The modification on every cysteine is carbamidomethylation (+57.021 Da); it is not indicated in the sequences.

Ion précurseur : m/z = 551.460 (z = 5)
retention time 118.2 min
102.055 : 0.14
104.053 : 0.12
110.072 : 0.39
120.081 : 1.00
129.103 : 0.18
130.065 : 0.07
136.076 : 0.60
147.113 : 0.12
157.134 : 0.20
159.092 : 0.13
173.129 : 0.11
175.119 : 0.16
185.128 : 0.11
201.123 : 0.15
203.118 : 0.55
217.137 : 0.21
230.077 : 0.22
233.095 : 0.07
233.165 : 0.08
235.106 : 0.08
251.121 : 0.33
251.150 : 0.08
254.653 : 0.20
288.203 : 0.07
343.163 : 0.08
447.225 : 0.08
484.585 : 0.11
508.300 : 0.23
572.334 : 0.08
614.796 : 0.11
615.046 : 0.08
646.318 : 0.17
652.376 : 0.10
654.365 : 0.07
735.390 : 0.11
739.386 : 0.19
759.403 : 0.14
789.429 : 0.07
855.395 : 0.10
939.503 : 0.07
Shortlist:
* FMEEN(deam)EGHIVDIHDFSLGSSPHVR, uncertain, 40%
* FMEENEGHIVDIHDFSLGSSPHVR picked at isotope +1, outside chance, 20%
* none of these, uncertain, 40%
Peak assignments under the best match:
imm. E 102.055
imm. M 104.053
imm. H 110.072
imm. F 120.081
y(1) 175.119
a(2) 251.121
y(4)²⁺ 254.653
y(13)³⁺ 484.585
y(4) 508.300
y(7) 739.386
y(9) 939.503

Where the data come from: The biological material was derived from Homo sapiens. Recorded for this sample: material: prostate tissue, FFPE radical prostatectomy; method: Super-SILAC spike-in standard, Q Exactive; extract: whole cell protein extract, FASP digest, SAX fractionation. Cleavage enzyme: trypsin. Fragmentation by HCD.